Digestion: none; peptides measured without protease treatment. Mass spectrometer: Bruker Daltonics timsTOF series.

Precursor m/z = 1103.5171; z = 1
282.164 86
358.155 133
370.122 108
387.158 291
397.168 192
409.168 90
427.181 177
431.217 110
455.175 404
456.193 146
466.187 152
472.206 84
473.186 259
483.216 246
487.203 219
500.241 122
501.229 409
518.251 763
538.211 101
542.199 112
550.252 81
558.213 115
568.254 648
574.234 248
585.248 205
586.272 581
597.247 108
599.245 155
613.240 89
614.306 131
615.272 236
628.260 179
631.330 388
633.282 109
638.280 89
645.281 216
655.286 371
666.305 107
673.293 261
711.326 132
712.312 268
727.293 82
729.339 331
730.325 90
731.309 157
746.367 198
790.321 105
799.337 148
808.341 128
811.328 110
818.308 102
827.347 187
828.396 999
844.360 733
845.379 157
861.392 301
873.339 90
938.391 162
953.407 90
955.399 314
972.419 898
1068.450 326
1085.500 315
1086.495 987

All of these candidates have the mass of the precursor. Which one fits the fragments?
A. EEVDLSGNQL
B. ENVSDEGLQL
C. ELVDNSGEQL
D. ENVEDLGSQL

A, sequence EEVDLSGNQL.

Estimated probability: 99%
Annotated peaks:
- 431.217: y4
- 518.251: y5
- 631.330: y6
- 746.367: y7
- 358.155: b3
- 473.186: b4
- 586.272: b5
- 673.293: b6
- 730.325: b7
- 844.360: b8
- 972.419: b9
- 500.241: y5-H2O
- 501.229: y5-NH3
- 614.306: y6-NH3
- 729.339: y7-NH3
- 828.396: y8-NH3
- 568.254: b5-H2O
- 655.286: b6-H2O
- 712.312: b7-H2O
- 827.347: b8-NH3
- 955.399: b9-NH3
- 1085.500: p-H2O
- 1086.495: p-NH3
- 387.158: internal-SGNQ